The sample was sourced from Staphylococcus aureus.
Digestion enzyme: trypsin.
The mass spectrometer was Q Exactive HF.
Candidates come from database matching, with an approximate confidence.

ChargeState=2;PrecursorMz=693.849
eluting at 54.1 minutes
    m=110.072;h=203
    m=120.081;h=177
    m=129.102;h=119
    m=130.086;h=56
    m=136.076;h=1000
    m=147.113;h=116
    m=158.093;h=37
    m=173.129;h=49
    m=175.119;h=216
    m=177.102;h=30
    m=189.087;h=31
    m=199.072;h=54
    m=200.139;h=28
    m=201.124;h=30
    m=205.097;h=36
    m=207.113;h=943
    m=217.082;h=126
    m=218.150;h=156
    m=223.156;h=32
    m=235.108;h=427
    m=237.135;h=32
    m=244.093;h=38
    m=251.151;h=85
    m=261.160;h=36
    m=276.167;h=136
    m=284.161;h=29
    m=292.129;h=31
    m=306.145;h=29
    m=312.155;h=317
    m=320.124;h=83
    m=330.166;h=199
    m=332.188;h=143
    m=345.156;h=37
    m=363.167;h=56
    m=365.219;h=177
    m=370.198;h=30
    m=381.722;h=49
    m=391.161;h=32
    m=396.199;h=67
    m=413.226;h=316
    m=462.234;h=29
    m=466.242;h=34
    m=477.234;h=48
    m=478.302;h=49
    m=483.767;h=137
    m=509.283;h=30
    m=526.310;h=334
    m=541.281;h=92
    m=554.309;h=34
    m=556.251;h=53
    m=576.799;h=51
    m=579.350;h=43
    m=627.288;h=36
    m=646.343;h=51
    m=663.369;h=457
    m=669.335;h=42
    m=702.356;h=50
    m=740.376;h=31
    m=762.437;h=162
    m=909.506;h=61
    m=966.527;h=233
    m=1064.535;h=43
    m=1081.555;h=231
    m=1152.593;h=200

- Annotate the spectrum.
  imm. Y 136.08
a2 207.11
y5 663.37
b2 235.11
y4 526.31
y3 413.23
y8 966.53
y9 1081.56
y1 175.12
imm. H 110.07
y10 1152.59
imm. F 120.08
y6 762.44
y8(2+) 483.77
y2 276.17
y9(2+) 541.28
internal-HL 251.15
internal-N(+0.98)GF 320.12
y3-NH3 396.20
y7 909.51
y5-NH3 646.34
y10(2+) 576.80
y6(2+) 381.72
y9-NH3 1064.54
internal-AN(+0.98)G 244.09
y1-NH3 158.09
internal-GF 205.10
internal-HL-CO 223.16
internal-AN(+0.98)GF 391.16
internal-VH 237.14
y4-NH3 509.28
internal-GF-CO 177.10
b3 306.15

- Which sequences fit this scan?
  - AYAN(+0.98)GFVHLHTR: 99%

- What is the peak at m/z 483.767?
  Peak m/z 483.767 -> y8(2+): the last 8 residues (GFVHLHTR), charge 2+.

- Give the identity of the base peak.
  m/z 136.076 is due to imm. Y, that is, the immonium ion of tyrosine.

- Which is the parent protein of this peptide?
  DNA-directed RNA polymerase subunit beta' (rpoC, P0C1T4), residues 525 to 536; number of other genes with the same peptide: 1.

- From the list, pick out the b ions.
  b2 and b3.